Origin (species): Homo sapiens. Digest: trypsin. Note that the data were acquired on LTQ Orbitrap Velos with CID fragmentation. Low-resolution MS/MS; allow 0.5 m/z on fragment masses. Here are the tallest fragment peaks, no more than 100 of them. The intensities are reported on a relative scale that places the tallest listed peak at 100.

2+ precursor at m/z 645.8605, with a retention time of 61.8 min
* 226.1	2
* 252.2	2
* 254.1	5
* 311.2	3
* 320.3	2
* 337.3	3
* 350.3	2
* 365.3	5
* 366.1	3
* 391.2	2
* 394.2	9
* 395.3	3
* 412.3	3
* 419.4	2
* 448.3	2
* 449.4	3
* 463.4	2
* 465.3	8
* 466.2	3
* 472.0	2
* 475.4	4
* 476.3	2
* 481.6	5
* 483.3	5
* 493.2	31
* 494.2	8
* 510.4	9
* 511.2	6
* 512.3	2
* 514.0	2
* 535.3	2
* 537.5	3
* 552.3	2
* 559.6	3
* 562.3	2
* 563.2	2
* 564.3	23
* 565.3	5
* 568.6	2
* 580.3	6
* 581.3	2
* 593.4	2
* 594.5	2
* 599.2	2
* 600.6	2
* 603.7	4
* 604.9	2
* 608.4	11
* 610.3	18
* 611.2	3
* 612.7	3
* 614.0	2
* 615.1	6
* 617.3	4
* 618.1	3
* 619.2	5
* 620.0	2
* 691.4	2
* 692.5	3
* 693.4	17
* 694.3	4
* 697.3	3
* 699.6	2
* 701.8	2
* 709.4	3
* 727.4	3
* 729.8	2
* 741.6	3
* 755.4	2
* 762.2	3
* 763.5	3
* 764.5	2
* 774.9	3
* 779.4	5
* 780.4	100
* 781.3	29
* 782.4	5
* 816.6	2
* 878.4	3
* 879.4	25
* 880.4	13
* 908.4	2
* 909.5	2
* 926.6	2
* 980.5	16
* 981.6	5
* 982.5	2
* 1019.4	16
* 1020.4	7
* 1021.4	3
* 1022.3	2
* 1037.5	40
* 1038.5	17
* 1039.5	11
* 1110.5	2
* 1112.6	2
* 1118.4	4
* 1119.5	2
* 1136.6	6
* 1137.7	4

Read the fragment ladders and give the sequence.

Since the precursor at m/z 645.8605 has charge 2+, its neutral mass is 1289.706 Da.

The y-ion series, read from the C-terminus, with a start of 19.018 (water plus a proton):
y 252.2: +233.2 = a stretch that the mass alone does not identify
y 365.3: +113.1 = L/I
y 493.2: +127.9 = K/Q
y 564.3: +71.1 = A
y 693.4: +129.1 = E
y 780.4: +87.0 = S
y 879.4: +99.0 = V
y 980.5: +101.1 = T
y 1037.5: +57.0 = G
y 1136.6: +99.1 = V
Interval from the last y ion to the full peptide (MH+): 154.1 = a gap that could be G + P

b series, read from the N-terminus, starting from a proton (1.007):
b 254.1: +253.1 = a gap that could be P + R
b 311.2: +57.1 = G
b 511.2: +200.0 = a gap that could be A + E, or L/I + S, or T + V
b 727.4: +216.2 = a gap that could be D + T, or E + S
b 1110.5: +383.1 = a stretch that the mass alone does not identify
From the end of the b ladder to the whole peptide (MH+, less water): 162.2 = a stretch that the mass alone does not identify

Given the precursor mass, the b ion at 1110.5 and the y ion at 252.2 break bonds that are 71.0 apart: A

These singly charged ions give only part of the sequence: <gap 154.1>VGTVSEA(K/Q)LA<gap 162.2>. Mass does not tell L from I, so L stands for either.

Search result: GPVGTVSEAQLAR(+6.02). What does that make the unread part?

Gap 154.1 -> GP (154.074)
Gap 162.2 -> R(+6.02) (162.121)
The whole peptide comes to 1289.703 Da, against 1289.706 measured.

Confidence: firm, 99%
Peak assignments: 252.2 y2, 254.1 b3, 311.2 b4, 365.3 y3, 394.2 b5-H2O, 395.3 b5-H2O isotope, 483.3 a6, 493.2 y4, 494.2 y4 isotope, 510.4 y10-H2O++, 511.2 b6, 512.3 b6 isotope, 564.3 y5, 565.3 y5 isotope, 580.3 b7-H2O, 581.3 b7-H2O isotope, 608.4 y12-H2O++, 617.3 y12++, 693.4 y6, 694.3 y6 isotope, 727.4 b8, 780.4 y7, 781.3 y7 isotope, 879.4 y8, 880.4 y8 isotope, 980.5 y9, 981.6 y9 isotope, 1019.4 y10-H2O, 1037.5 y10, 1038.5 y10 isotope, 1110.5 b12, 1136.6 y11, 1137.7 y11 isotope